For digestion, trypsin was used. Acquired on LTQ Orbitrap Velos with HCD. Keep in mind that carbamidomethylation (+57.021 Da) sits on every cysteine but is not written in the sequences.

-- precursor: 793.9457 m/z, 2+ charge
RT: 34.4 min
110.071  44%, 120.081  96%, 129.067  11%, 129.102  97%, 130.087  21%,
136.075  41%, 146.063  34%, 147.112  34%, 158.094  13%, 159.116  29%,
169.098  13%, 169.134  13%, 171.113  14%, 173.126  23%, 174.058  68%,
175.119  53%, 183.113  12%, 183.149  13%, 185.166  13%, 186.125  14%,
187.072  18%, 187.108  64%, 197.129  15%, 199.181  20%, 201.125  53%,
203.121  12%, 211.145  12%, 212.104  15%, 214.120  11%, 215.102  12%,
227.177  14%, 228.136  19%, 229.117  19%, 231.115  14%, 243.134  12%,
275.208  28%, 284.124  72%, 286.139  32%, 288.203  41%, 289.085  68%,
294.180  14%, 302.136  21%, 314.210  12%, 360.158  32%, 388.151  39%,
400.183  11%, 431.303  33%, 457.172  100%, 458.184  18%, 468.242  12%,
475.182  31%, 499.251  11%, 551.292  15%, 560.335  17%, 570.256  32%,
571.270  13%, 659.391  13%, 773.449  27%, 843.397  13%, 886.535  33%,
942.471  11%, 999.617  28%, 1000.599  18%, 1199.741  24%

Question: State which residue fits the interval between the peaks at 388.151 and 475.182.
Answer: The peaks are 87.031 apart, matching serine (S) with residue mass 87.032.

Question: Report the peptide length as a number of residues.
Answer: The peptide is 14 residues long.

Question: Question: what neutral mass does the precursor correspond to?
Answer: With 1.00728 as the proton mass, (m/z − 1.00728) × 2 = 1585.877 Da.

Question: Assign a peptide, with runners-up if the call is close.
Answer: [+42.0106]-MDVSLLLNVEGVKK
Chance of being right: 99%

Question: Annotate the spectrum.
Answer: 129.102 = y1-H2O, 130.087 = y1-NH3, 146.063 = a1, 147.112 = y1, 174.058 = b1, 275.208 = y2, 284.124 = int DVS-H2O, 286.139 = int VEG, 289.085 = b2, 302.136 = int DVS, 360.158 = a3, 388.151 = b3, 400.183 = int NVEG, 431.303 = y4, 457.172 = b4-H2O, 475.182 = b4, 560.335 = y5, 570.256 = b5-H2O, 773.449 = y7, 886.535 = y8, 999.617 = y9, 1199.741 = y11